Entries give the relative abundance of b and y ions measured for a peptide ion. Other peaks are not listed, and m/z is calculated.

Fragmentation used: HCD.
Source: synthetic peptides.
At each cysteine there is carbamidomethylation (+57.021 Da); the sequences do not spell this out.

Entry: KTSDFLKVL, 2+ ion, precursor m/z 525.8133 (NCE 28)
132.102 8 y1
230.150 8 b2
231.170 51 y2
317.182 2 b3
359.265 19 y3
410.732 8 b7++
432.209 15 b4
460.266 100 b8++
472.349 5 y4
579.277 11 b5
619.418 7 y5
692.361 84 b6
734.445 3 y6
820.456 76 b7
821.477 44 y7
919.525 6 b8
922.524 27 y8

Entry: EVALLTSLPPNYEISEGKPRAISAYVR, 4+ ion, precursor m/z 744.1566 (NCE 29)
175.119 4 y1
229.118 9 b2
300.155 19 b3
413.239 9 b4
468.275 1 y8++
516.801 1 y9++
526.324 3 b5
609.359 5 y11++
651.678 1 y17+++
684.029 5 y18+++
716.380 100 y19+++
754.074 3 y20+++
773.939 4 y14++
816.768 2 y22+++
838.460 5 y15++
854.462 2 y23+++
919.992 4 y16++
977.013 4 y17++
1025.539 10 y18++
1074.066 23 y19++
1174.124 2 y21++

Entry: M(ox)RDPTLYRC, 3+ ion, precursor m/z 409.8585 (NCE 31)
179.048 7 y1
249.610 6 y3++
335.150 14 y2
419.171 46 b3
498.213 100 y3
516.224 9 b4
611.297 76 y4
617.271 20 b5

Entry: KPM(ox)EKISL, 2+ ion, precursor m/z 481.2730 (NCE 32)
132.102 30 y1
219.134 100 y2
226.155 10 b2
315.668 3 b5++
332.218 3 y3
372.210 16 b6++
373.190 4 b3
415.726 23 b7++
417.225 51 y7++
460.313 8 y4
502.233 31 b4
589.356 9 y5
630.328 41 b5
736.391 9 y6
743.412 31 b6
830.444 5 b7
833.444 35 y7

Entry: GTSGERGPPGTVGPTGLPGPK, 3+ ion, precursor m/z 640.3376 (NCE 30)
147.113 12 y1
159.076 12 b2
244.166 15 y2
301.187 6 y3
383.727 74 y8++
398.240 87 y4
412.237 22 y9++
461.771 6 y10++
499.239 13 b11++
548.773 9 b12++
568.345 16 y6
577.283 8 b13++
588.274 9 b6
669.393 26 y7
766.446 78 y8
823.467 100 y9
837.452 8 y18++
839.401 11 b9
880.968 34 y19++
896.422 13 b10
922.536 16 y10
997.470 39 b11
1096.538 29 b12
1153.560 23 b13